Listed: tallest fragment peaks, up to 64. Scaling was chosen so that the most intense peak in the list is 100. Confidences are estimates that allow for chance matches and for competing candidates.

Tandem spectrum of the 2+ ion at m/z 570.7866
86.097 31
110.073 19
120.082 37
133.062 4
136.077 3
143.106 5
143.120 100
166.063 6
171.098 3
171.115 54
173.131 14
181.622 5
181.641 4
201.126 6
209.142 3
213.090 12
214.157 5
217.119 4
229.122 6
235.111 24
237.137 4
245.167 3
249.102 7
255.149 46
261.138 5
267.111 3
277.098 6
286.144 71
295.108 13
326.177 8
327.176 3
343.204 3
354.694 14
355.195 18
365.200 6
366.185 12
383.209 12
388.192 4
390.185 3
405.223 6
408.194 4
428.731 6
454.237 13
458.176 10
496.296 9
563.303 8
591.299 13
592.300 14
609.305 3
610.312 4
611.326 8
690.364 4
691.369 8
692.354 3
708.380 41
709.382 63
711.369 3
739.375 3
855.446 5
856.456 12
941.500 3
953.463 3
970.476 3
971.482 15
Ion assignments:
255.149 y2 +HV
383.209 y3 +Q
496.296 y4 +I
611.326 y5 +D
708.380 y6 +P
354.694 y6++
855.446 y7 +F
970.476 y8 +D
171.115 b2 +GL
286.144 b3 +D
237.137 y2-H2O
365.200 y3-H2O
366.185 y3-NH3
690.364 y6-H2O
143.120 a2
201.126 int LD-CO
213.090 int PD
229.122 int LD
326.177 int PDI
454.237 int PDIQ
591.299 int PDIQH
86.097 imm L/I
110.073 imm H
120.082 imm F
Ranked matches:
#1 GLDFPDIQHV, very high
Elemental formula: C52H77N13O16 | Precursor mass error: -2.2 ppm | Matched intensity: 63% | Bond coverage: 7 of 9 | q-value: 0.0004 | Neutral mass: 1139.559 Da | Specificity: one end was not made by the enzyme | Order not shown by the fragments: G1-L2, H9-V10

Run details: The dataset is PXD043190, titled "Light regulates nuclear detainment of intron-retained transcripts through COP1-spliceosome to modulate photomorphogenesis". Organism of origin: Arabidopsis thaliana. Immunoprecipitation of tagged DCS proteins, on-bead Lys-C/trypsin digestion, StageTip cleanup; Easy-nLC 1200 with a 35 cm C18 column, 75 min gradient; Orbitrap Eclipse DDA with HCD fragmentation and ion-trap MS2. Sample conditions: genotype: DCS2 overexpression (YFP tag); treatment: immunoprecipitation bait DCS2 (YFP tag). Proteolysis: trypsin. These are HCD spectra.